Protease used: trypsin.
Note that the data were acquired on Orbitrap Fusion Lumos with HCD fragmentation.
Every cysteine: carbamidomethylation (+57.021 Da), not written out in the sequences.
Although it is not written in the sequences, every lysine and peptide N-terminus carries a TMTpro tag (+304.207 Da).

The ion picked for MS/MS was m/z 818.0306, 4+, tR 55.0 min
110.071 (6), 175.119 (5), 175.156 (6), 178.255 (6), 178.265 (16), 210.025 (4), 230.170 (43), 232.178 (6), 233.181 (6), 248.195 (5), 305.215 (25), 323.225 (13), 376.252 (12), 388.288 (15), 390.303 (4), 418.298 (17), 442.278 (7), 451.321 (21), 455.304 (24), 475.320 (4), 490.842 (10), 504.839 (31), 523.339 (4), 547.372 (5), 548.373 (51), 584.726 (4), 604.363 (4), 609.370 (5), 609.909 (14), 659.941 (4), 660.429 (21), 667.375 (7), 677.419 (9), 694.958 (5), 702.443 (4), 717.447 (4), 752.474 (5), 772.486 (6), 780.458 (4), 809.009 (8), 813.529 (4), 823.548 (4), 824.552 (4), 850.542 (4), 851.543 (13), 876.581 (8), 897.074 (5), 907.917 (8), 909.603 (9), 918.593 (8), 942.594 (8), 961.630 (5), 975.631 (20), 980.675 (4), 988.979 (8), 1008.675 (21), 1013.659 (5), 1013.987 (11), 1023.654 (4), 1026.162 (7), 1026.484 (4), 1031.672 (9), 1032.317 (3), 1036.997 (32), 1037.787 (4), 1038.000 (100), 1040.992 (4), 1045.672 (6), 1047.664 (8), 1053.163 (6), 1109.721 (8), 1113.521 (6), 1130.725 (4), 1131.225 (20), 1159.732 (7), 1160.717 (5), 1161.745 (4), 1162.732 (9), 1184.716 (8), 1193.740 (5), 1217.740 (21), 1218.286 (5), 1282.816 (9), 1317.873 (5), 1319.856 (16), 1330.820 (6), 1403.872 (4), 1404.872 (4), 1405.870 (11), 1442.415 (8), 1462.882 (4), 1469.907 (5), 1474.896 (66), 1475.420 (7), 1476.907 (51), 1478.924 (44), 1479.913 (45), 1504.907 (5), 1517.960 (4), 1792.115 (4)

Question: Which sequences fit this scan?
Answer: ATKVPLVAEKPLKEPK
Posterior probability: 99%

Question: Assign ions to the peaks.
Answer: 305.215 = intact tag; 376.252 = b1+; 451.321 = y1+; 455.304 = b3++; 504.839 = b4++; 548.373 = y2+; 584.726 = y7+++; 609.909 = b6++; 660.429 = y6++; 677.419 = y3+; 694.958 = b8++; 772.486 = int(EKPL); 813.529 = precursor-H2O++++; 876.581 = y7++; 907.917 = b14+++; 909.603 = b3+; 942.594 = int(PLVAEK); 975.631 = b10++; 980.675 = a4+; 1008.675 = b4+; 1026.162 = y10++; 1109.721 = y4+; 1131.225 = y12++; 1317.873 = b7+; 1319.856 = y6+; 1517.960 = b9+

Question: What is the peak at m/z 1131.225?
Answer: m/z 1131.225: y12++, the last 12 residues (PLVAEKPLKEPK), charge 2+.

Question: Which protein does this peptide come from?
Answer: Glycine--tRNA ligase (Gars1, Q9CZD3), residues 465 to 480.

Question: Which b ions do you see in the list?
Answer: b1, b3, b4, b6, b7, b8, b9, b10 and b14.